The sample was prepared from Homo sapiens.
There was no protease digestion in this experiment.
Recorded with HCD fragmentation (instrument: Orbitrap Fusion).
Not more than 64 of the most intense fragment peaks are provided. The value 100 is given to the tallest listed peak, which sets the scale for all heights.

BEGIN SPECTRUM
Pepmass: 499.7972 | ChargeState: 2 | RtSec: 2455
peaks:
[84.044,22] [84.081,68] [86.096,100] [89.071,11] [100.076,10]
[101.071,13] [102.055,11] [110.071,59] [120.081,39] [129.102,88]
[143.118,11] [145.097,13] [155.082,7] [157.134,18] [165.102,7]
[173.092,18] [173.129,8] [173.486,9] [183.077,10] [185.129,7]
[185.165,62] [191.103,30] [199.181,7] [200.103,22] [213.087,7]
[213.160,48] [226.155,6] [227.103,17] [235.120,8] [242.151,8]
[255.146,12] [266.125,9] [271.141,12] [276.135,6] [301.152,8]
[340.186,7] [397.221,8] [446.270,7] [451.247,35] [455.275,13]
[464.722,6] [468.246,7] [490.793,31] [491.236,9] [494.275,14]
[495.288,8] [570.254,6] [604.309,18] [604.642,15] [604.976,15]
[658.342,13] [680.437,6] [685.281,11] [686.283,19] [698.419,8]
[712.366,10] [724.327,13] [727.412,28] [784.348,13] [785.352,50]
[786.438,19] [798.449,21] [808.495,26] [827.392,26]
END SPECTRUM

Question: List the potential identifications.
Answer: VLKPELQTA
Conf.: confident

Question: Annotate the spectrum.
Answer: y2 +TA at 191.10, y6 at 658.34, y7 +K at 786.44, b2 +VL at 213.16, b6 at 680.44, b7 +Q at 808.50, b8(2+) +T at 455.28, y2-H2O at 173.09, y3-H2O at 301.15, b8-H2O(2+) at 446.27, a2 at 185.17, p-H2O(2+) at 490.79, internal-PEL at 340.19, internal-PELQ at 468.25, immonium E-H2O at 84.04, immonium K-NH3 at 84.08, immonium L/I at 86.10, immonium Q at 101.07, immonium E at 102.06

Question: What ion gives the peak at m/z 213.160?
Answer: That's b2 at m/z 213.160, in other words the first 2 residues (VL), charge 1+.

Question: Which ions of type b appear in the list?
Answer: b2, b6, b7 and b8.